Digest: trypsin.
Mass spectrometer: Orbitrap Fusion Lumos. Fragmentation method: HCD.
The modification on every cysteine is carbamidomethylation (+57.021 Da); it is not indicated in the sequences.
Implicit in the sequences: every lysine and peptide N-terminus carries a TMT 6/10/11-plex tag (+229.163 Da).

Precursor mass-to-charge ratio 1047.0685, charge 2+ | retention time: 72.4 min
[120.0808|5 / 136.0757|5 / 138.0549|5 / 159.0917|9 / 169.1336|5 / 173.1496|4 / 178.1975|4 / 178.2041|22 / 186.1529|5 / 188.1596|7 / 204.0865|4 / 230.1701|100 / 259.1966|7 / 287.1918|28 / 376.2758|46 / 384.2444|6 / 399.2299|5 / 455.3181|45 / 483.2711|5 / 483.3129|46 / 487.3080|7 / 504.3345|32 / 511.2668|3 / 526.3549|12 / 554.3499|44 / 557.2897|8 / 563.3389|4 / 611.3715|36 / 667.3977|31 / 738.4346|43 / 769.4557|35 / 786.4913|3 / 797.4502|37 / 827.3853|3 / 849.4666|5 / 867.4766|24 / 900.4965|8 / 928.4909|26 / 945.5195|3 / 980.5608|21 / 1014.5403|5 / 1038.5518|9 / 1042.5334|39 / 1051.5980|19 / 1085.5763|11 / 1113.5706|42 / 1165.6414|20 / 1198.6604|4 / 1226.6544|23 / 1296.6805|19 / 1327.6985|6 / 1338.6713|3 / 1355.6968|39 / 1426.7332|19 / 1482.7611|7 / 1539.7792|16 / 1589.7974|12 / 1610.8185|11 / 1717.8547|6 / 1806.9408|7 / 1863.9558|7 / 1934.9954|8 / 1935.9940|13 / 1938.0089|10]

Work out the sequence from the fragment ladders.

Converting the precursor at m/z 1047.0685 (2+) to neutral mass gives 2092.122 Da.

Reading from the C-terminal end, the y series starts at water plus a proton (19.018):
y1 376.2758: +357.2580 = K(+229.16)
y2 504.3345: +128.0587 = Q
y3 667.3977: +163.0632 = Y
y4 738.4346: +71.0369 = A
y5 867.4766: +129.0420 = E
y6 980.5608: +113.0842 = L/I
y7 1051.5980: +71.0372 = A
y8 1165.6414: +114.0434 = N
y9 1296.6805: +131.0391 = M
y10 1482.7611: +186.0806 = W
y11 1539.7792: +57.0181 = G
y12 1610.8185: +71.0393 = A
y14 1806.9408: +196.1223 = a gap consistent with P + V
How far from the last y ion to MH+? 286.19 = G with the terminal +229.16

The b ladder begins at 1.007 (a proton) and is read from the N-terminus:
b1 287.1918: +286.1845 = G with the terminal +229.16
b2 384.2444: +97.0526 = P
b3 483.3129: +99.0685 = V
b4 554.3499: +71.0370 = A
b5 611.3715: +57.0216 = G
b6 797.4502: +186.0787 = W
b7 928.4909: +131.0407 = M
b8 1042.5334: +114.0425 = N
b9 1113.5706: +71.0372 = A
b10 1226.6544: +113.0838 = L/I
b11 1355.6968: +129.0424 = E
b12 1426.7332: +71.0364 = A
b13 1589.7974: +163.0642 = Y
b14 1717.8547: +128.0573 = Q
The whole peptide (MH+ - H2O) lies 357.26 above the last b ion, matching K(+229.16)

The sequence assigned to this spectrum is GPVAGWMNALEAYQK, and its computed mass is 2092.118 Da. Telling L from I takes more than these masses.

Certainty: 99%
Matched peaks:
| m/z | ion |
|---|---|
| 376.2758 | y1 |
| 504.3345 | y2 |
| 667.3977 | y3 |
| 738.4346 | y4 |
| 867.4766 | y5 |
| 980.5608 | y6 |
| 1051.5980 | y7 |
| 1165.6414 | y8 |
| 1296.6805 | y9 |
| 1482.7611 | y10 |
| 1539.7792 | y11 |
| 1610.8185 | y12 |
| 1806.9408 | y14 |
| 287.1918 | b1 |
| 384.2444 | b2 |
| 483.3129 | b3 |
| 554.3499 | b4 |
| 611.3715 | b5 |
| 797.4502 | b6 |
| 928.4909 | b7 |
| 1042.5334 | b8 |
| 1113.5706 | b9 |
| 1226.6544 | b10 |
| 1355.6968 | b11 |
| 1426.7332 | b12 |
| 1589.7974 | b13 |
| 1717.8547 | b14 |
| 487.3080 | y2-NH3 |
| 849.4666 | y5-H2O |
| 1338.6713 | b11-NH3 |
| 259.1966 | a1 |
| 455.3181 | a3 |
| 526.3549 | a4 |
| 769.4557 | a6 |
| 900.4965 | a7 |
| 1014.5403 | a8 |
| 1085.5763 | a9 |
| 1198.6604 | a10 |
| 1327.6985 | a11 |
| 1038.5518 | precursor-NH3(2+) |
| 511.2668 | int(PVAGW) |
| 136.0757 | immonium Y |
| 159.0917 | immonium W |
| 230.1701 | intact tag |